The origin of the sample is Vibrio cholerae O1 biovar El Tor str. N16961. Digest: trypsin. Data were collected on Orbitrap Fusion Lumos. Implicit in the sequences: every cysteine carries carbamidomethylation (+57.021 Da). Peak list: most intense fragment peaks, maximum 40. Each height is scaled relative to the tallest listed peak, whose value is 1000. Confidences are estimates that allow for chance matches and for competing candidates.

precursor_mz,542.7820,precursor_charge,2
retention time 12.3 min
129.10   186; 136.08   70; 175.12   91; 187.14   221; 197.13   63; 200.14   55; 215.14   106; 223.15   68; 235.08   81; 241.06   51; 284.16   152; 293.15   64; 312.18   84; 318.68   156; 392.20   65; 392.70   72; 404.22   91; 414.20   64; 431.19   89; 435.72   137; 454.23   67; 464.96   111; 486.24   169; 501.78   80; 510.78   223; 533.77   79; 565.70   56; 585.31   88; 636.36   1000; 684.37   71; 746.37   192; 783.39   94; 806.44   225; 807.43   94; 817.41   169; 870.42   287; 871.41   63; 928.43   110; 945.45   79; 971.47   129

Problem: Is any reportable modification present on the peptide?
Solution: Yes, list oxidation on M4.

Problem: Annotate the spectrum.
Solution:
m/z 175.12: y1
m/z 187.14: a2
m/z 197.13: b2-H2O
m/z 215.14: b2
m/z 235.08: int. SM[Oxidation]
m/z 284.16: b3-H2O
m/z 312.18: y2
m/z 318.68: y5^2+
m/z 392.20: y6^2+
m/z 431.19: b4-H2O
m/z 435.72: y7^2+
m/z 486.24: y8^2+
m/z 510.78: p-CH4SO^2+
m/z 533.77: p-H2O^2+
m/z 636.36: y5
m/z 783.39: y6
m/z 870.42: y7
m/z 971.47: y8

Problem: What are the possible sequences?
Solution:
1. LTSM[Oxidation]PNLHR	99%
Further peaks fit a co-eluting peptide: AKEQQVQANDLQEK (3+, m/z 543.61): b2 200.14, y3 404.22, b6 684.37, y6 746.37, y7 817.41